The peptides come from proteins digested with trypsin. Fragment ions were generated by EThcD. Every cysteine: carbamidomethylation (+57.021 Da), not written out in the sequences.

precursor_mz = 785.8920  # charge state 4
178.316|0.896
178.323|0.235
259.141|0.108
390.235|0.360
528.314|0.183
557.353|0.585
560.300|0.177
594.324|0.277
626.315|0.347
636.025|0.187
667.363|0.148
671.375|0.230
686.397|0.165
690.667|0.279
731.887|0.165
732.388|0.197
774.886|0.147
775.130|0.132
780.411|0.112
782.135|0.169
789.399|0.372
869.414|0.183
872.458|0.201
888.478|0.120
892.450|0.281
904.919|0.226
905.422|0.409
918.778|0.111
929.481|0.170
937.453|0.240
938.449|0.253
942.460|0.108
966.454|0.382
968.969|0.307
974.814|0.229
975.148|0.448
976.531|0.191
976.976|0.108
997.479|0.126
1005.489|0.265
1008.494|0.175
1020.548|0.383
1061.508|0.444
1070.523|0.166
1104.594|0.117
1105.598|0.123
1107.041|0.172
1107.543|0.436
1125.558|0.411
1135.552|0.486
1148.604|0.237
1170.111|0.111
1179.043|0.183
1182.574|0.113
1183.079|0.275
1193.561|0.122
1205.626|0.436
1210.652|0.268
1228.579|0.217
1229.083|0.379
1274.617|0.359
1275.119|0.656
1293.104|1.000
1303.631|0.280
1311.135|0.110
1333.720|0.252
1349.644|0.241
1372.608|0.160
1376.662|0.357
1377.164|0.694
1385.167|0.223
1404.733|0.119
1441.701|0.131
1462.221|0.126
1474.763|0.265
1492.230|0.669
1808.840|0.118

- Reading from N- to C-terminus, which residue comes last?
  Arginine (R)

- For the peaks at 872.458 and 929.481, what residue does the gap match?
  Delta = 57.023; match: glycine (G) (residue mass 57.021).

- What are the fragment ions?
  888.478 [y8], 976.976 [y18++], 1005.489 [y19++ +G], 1311.135 [y25++], 942.460 [y27+++ +GF], 557.353 [z5], 686.397 [z6 +E], 872.458 [z8 +DA], 929.481 [z9 +G], 1210.652 [z12 +APL], 1404.733 [z14 +HG], 1808.840 [z17 +EDC], 904.919 [z17++], 968.969 [z18++ +K], 997.479 [z19++ +G], 1061.508 [z20++ +Q], 1125.558 [z21++ +K], 1182.574 [z22++ +N], 1274.617 [z24++ +SP], 974.814 [z28+++], 1008.494 [z29+++ +T], 1376.662 [b27++], 390.235 [c4], 594.324 [c6 +FG], 892.450 [c9 +SPN], 1020.548 [c10 +K], 1148.604 [c11 +Q], 1205.626 [c12 +G], 1333.720 [c13 +K], 667.363 [c13++], 731.887 [c14++ +E], 789.399 [c15++ +D], 869.414 [c16++ +C], 966.454 [c18++ +HG], 1107.041 [c21++ +APL], 1135.552 [c22++ +G], 1228.579 [c24++ +DA], 1293.104 [c25++ +E], 1349.644 [c26++ +I], 1385.167 [c27++ +A], 1441.701 [c28++ +L], 1492.230 [c29++ +T], 259.141 [y2-NH3], 732.388 [c14++ isotope], 905.422 [z17++ isotope], 975.148 [z28+++ isotope], 1107.543 [c21++ isotope], 1183.079 [z22++ isotope], 1229.083 [c24++ isotope], 1275.119 [z24++ isotope], 1377.164 [b27++ isotope]

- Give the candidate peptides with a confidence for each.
  TTIGFGSPNKQGKEDCHGAPLGDAEIALTR (very strong)

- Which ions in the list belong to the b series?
  b27.

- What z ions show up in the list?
  z5, z6, z8, z9, z12, z14, z17, z18, z19, z20, z21, z22, z24, z28 and z29.

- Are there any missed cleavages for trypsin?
  Count: 2. Location: after K10 and K13.

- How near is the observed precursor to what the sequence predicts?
  The m/z should be 785.8912 in theory, so the error is +1.0 ppm.